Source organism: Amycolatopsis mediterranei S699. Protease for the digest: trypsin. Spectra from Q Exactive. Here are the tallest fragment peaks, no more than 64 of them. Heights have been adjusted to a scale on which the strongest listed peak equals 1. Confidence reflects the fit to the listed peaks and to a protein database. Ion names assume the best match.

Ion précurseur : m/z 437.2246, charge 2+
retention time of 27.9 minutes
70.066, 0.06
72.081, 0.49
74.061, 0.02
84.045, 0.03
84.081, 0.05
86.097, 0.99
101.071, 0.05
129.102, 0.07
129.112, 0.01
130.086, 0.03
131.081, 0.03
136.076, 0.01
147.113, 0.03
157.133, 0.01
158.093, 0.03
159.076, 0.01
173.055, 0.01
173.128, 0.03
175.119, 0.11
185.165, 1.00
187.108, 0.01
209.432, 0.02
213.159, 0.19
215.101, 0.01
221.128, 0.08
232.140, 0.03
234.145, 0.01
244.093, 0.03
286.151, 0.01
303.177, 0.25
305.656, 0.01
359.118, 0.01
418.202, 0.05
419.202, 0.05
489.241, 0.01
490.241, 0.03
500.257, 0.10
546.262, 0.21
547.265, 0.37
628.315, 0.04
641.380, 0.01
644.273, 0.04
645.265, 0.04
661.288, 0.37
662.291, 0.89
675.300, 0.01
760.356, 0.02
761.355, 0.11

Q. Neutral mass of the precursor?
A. 872.435 Da, i.e. (m/z − 1.00728) × 2.

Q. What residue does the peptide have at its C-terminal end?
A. R = arginine.

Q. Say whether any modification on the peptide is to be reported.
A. No modification to report.

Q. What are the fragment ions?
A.
175.119: y1 +R
232.140: y2 +G
303.177: y3 +A
418.202: y4 +D
489.241: y5 +A
546.262: y6 +G
661.288: y7 +D
760.356: y8 +V
213.159: b2 +LV
158.093: y1-NH3
286.151: y3-NH3
185.165: a2
173.055: int. DG
187.108: int. VD-CO
215.101: int. VD
244.093: int. DGA
359.118: int. DGAD
72.081: imm(V)
86.097: imm(L/I)
129.112: imm(R)

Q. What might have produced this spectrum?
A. LVDGADAGR
Confidence: confident

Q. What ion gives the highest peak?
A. The peak at m/z 185.165 is assigned to a2, which represents the first 2 residues (LV), charge 1+, minus CO.

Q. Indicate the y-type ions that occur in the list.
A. y1, y2, y3, y4, y5, y6, y7 and y8.

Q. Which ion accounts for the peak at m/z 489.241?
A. m/z 489.241, ion y5, the last 5 residues (ADAGR), charge 1+.